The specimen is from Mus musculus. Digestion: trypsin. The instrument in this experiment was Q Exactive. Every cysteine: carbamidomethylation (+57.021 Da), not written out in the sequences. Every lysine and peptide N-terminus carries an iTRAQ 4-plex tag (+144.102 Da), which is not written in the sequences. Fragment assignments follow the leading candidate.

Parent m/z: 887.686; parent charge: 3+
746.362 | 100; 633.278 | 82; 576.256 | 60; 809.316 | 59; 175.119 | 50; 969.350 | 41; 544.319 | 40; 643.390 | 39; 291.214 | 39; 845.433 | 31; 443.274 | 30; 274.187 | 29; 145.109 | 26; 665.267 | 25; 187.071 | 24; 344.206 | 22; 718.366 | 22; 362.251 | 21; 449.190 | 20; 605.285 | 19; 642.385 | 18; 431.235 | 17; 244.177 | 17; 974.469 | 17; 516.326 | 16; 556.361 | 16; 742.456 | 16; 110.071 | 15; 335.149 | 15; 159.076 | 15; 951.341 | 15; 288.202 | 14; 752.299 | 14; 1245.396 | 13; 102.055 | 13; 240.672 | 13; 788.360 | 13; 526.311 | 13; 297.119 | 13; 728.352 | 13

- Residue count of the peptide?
  A total of 22 residues.

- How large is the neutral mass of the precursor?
  In daltons, 2660.036, from (m/z − 1.00728) × 3.

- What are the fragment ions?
  175.119  y(1) +R
335.149  y(2) +C
449.190  y(3) +N
665.267  y(5) +SE
752.299  y(6) +S
809.316  y(7) +G
969.350  y(8) +C
244.177  b(1) +V
576.256  b(4) +CGN[Deamidated]
633.278  b(5) +G
746.362  b(6) +I
845.433  b(7) +V
974.469  b(8) +E
951.341  y(8)-H2O
728.352  b(6)-H2O
605.285  a(5)
718.366  a(6)
159.076  int EG-CO
187.071  int EG
102.055  immonium E
145.109  intact tag

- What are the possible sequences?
  VCGN[Deamidated]GIVEEGEQCDCGSSENCR
Chance of being right: 98%
Competing matches: none close

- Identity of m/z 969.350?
  Ion: y(8). m/z: 969.350. Corresponds to the last 8 residues (CGSSENCR), charge 1+.

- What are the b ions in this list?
  b1, b4, b5, b6, b7 and b8.